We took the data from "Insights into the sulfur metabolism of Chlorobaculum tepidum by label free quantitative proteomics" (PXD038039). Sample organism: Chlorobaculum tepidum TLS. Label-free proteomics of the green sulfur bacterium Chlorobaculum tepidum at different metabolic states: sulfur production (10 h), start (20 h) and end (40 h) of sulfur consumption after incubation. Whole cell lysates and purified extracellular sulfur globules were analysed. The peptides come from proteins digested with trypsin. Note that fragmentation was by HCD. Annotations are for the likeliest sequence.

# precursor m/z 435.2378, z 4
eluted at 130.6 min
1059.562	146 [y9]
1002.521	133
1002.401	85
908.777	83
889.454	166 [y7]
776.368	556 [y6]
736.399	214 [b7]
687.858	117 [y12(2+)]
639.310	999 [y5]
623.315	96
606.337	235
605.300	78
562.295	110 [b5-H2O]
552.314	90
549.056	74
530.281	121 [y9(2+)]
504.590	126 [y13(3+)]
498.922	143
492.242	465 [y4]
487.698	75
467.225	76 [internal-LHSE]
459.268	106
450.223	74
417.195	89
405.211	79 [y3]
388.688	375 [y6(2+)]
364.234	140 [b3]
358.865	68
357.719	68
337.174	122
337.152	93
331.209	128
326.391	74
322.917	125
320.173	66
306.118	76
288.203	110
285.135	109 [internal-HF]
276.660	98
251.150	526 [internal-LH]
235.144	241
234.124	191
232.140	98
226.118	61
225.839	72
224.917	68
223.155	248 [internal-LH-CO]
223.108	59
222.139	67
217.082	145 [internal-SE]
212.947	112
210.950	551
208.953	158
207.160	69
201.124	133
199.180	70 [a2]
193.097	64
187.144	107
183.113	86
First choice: ILHSEVGLLHFSTER 99%
Formula: C78H124N22O23; Precursor error: +0.6 ppm; Bond coverage: 9 of 14; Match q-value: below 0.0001; From protein: Probable potassium transport system protein Kup (kup, Q8KAT2); Position in protein: 491-505; Organism: Chlorobaculum tepidum; Observed mass: 1736.922 Da; Stretches of unproven order: S4-V6, T13-R15